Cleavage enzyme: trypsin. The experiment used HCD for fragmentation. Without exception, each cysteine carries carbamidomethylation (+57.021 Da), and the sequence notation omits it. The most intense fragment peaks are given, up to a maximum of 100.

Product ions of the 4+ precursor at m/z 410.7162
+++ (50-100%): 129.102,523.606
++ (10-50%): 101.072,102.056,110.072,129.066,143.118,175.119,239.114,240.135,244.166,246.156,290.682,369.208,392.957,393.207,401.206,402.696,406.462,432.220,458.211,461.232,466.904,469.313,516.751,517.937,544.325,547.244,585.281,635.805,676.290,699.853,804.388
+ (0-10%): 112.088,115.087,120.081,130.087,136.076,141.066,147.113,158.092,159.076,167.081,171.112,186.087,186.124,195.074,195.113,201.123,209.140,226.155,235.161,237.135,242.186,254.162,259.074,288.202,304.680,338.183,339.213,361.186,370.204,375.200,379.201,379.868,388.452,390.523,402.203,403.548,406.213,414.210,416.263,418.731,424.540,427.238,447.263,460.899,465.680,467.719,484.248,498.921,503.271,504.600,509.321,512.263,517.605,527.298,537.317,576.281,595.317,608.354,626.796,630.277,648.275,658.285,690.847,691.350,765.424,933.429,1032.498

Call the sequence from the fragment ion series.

The precursor ion (m/z 410.7162, charge 4+) has a neutral mass of 1638.836 Da.

From the C-terminus, the y series, with water plus one proton (19.018) as its origin:
y1 175.119: +156.101 = R
y2 246.156: +71.037 = A
y3 375.200: +129.044 = E
y4 432.220: +57.020 = G
y5 547.244: +115.024 = D
y6 676.290: +129.046 = E
y7 804.388: +128.098 = K
y8 933.429: +129.041 = E
y9 1032.498: +99.069 = V
The whole peptide (MH+) lies 607.34 above the last y ion, matching a gap, not read here

Take a proton (1.007) as the start and read the b series from the N-terminus:
b(n) 129.066: +128.059 = possibly Q, or A + G
b(n) 608.354: +479.288 = a gap, not read here

That gives <128.059><479.288>VEKEDGEAR; these steps do not settle the rest.

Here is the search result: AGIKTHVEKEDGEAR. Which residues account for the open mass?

128.059 = AG (calculated 128.059)
479.288 = IKTH (calculated 479.286)
Whole peptide: calculated 1638.833 Da, measured 1638.836.

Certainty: almost certain, 99%
Peak labels: 523.61 y14^3, 246.16 y2, 143.12 int GI-28, 432.22 y4, 175.12 y1, 466.90 y12^3, 393.21 y14^4 iso1, 676.29 y6, 547.24 y5, 635.81 y11^2, 699.85 y12^2, 110.07 H immonium, 392.96 y14^4, 129.07 b2, 102.06 E immonium, 585.28 y10^2, 101.07 a2, 516.75 y9^2, 402.70 y7^2, 458.21 y8-18^2, 239.11 int TH, 804.39 y7, 406.46 parent-17^4, 504.60 y13^3, 933.43 y8, 158.09 y1-17, 406.21 parent-18^4, 403.55 b11^3, 171.11 int GI, 375.20 y3, 237.14 int HV, 608.35 b6, 390.52 y10^3, 338.18 int THV, 691.35 y12-18^2 iso1, 626.80 y11-18^2, 1032.50 y9, 209.14 int HV-28, 112.09 R-17 immonium, 690.85 y12-18^2, 414.21 y4-18, 304.68 b6^2, 658.29 y6-18, 576.28 y10-18^2, 242.19 int IK, 418.73 b8^2